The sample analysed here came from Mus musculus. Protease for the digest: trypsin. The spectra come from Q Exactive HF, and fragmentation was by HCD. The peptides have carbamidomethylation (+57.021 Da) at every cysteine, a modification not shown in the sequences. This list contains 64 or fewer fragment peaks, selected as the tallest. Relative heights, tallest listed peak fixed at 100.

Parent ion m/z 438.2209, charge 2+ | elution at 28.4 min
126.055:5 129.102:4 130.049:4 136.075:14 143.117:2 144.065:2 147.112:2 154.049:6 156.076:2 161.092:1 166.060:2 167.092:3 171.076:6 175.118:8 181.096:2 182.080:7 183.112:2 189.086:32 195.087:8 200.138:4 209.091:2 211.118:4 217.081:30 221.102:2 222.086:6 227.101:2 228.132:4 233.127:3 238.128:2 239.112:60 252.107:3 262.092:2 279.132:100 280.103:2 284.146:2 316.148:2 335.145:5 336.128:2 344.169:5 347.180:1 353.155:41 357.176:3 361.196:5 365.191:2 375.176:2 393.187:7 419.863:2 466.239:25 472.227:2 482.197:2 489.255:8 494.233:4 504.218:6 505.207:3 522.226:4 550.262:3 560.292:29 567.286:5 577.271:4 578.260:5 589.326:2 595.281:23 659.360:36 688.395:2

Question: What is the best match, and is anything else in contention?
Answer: SEVAQWR [firm]

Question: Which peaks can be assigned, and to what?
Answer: 175.118 [y1], 189.086 [a2], 217.081 [b2], 316.148 [b3], 344.169 [y2-NH3], 361.196 [y2], 472.227 [y3-NH3], 489.255 [y3], 560.292 [y4], 659.360 [y5]